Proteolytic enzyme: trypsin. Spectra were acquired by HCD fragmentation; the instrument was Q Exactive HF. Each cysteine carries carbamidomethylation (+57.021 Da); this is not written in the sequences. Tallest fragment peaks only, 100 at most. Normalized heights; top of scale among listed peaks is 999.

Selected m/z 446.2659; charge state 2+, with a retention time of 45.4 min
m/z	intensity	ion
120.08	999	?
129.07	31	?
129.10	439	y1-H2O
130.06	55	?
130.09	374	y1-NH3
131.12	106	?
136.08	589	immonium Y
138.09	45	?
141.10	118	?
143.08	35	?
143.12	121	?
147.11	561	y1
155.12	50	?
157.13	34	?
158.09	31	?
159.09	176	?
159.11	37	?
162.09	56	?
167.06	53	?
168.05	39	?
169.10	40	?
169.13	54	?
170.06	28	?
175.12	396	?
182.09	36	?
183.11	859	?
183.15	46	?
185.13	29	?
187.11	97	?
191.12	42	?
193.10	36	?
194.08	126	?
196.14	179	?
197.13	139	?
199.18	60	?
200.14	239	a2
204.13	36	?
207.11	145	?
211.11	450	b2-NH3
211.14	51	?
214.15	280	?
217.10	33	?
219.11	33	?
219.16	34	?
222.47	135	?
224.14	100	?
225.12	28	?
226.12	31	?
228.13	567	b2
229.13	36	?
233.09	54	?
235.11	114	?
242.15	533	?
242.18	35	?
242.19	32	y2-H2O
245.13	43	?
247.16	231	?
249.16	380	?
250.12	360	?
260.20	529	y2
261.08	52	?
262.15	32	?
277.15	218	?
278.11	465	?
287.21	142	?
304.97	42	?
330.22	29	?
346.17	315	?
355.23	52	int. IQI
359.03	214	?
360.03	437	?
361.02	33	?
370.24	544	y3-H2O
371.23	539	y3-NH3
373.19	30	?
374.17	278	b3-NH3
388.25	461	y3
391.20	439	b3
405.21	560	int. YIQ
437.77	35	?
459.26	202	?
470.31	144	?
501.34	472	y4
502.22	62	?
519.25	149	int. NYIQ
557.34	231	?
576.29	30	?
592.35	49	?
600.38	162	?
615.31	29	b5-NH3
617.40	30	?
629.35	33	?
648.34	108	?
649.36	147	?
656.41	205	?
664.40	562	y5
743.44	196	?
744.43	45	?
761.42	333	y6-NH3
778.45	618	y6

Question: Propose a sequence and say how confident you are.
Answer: LNYIQIK
Match probability: 0.99
Runners-up: none close

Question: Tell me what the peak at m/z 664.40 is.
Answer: The ion y5 gives the peak at m/z 664.40; it corresponds to the last 5 residues (YIQIK), charge 1+.

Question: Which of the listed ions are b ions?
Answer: b2 and b3.